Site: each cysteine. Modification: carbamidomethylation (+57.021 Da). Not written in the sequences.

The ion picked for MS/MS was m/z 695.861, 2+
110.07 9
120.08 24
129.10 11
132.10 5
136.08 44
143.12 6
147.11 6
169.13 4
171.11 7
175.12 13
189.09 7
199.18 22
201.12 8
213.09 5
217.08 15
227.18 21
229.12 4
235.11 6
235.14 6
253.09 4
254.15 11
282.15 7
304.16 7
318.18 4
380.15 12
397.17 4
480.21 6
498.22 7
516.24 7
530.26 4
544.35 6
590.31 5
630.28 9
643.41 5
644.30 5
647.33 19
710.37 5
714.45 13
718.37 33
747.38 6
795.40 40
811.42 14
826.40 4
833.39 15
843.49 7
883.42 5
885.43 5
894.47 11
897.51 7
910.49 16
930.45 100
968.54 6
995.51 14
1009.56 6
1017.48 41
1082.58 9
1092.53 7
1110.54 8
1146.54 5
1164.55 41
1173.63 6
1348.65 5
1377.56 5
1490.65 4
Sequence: LLFSPDAGGVVCR
Estimated confidence: 0.99
Could also be: none
Mods: only the fixed ones; Elemental formula: C61H99N17O18S; Share of listed intensity explained: 45%; Bond coverage: 8 of 12; Neutral mass: 1389.707 Da
Peak identities: imm F = 120.08, y1 = 175.12, a2 = 199.18, internal-PD = 213.09, b2 = 227.18, internal-FS = 235.11, y5 = 590.31, y6 = 647.33, y7 = 718.37, y8 = 833.39, y9 = 930.45, y10 = 1017.48, y11-H2O = 1146.54, y11 = 1164.55
Looks chimeric with: KPLIGSATEANYEAVVNLAK/3 at m/z 696.72, with y1 = 147.11, y5 = 544.35, y6 = 643.41, y7 = 714.45, y8 = 843.49, b10 = 968.54, b11 = 1082.58

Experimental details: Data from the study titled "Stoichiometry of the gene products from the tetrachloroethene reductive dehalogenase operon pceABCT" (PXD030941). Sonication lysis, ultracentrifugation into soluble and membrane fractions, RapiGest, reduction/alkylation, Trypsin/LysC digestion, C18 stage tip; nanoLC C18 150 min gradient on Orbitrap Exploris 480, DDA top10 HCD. enzyme=trypsin. These spectra were measured on Orbitrap Exploris 480.